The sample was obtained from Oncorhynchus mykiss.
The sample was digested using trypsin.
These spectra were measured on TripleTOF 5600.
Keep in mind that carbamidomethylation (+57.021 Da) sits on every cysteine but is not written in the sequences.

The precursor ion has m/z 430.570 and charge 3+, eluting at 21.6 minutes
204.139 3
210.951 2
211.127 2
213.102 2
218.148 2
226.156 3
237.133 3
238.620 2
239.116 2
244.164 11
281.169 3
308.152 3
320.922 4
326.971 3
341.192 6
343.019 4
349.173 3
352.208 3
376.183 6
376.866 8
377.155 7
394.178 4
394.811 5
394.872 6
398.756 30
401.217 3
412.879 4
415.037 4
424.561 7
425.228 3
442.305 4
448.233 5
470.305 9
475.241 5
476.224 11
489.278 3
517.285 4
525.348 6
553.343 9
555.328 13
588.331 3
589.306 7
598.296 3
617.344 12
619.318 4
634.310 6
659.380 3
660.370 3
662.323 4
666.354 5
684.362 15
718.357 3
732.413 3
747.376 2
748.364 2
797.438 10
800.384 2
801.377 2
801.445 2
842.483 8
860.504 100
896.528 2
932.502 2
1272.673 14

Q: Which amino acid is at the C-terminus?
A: K, that is, lysine.

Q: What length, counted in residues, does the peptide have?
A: It has 11 residues.

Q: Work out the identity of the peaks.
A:
341.192: y(3)
555.328: y(5)
684.362: y(6)
797.438: y(7)
896.528: y(8)
517.285: y(9)++
394.178: b(3)
666.354: y(6)-H2O
239.116: b(2)-H2O
377.155: b(3)-NH3
475.241: b(4)-H2O
476.224: b(4)-NH3
238.620: b(4)-NH3++
588.331: b(5)-H2O
589.306: b(5)-NH3
718.357: b(6)-NH3
424.561: p-H2O+++

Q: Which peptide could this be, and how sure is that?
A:
  QQHVIETLHGK [0.99]

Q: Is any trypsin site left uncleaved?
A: None.

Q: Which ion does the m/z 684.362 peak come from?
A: m/z 684.362 is y(6): the last 6 residues (ETLHGK), charge 1+.